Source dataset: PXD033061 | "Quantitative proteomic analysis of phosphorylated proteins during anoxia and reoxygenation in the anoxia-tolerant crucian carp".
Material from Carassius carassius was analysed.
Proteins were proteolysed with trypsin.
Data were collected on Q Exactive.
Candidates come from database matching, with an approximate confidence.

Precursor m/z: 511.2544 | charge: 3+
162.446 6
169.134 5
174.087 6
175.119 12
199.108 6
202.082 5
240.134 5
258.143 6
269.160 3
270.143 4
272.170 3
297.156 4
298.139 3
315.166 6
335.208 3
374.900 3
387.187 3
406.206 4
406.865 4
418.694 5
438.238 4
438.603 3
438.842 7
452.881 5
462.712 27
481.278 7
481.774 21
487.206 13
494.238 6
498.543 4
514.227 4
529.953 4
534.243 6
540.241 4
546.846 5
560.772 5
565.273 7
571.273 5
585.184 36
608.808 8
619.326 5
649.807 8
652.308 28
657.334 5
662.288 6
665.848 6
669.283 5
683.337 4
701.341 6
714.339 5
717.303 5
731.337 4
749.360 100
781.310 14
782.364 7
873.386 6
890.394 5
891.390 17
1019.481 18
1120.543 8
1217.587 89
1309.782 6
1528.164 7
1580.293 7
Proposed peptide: NSLPTKEDIEEEK [confident, 99%]
Chemical formula: C64H106N16O27 | Calculated mass: 1530.7413 Da | Explained intensity: 33% | Backbone bonds with an ion: 6 of 12 | Source protein: Thymosin beta (LOC113113415, A0A6P6QPA7) | Order not shown by the fragments: N1-S2, E7-I9, E10-K13
Fragment matches: a2 174.087, b2 202.082, y2-H2O 258.143, b3-H2O 297.156, b3-NH3 298.139, b3 315.166, y3-H2O 387.187, internal-EDIE 487.206, y4 534.243, y9^2+ 560.772, internal-PTKED 571.273, y11-NH3^2+ 657.334, y11^2+ 665.848, y7-H2O 873.386, y7 891.390, y8 1019.481, y9 1120.543, y10 1217.587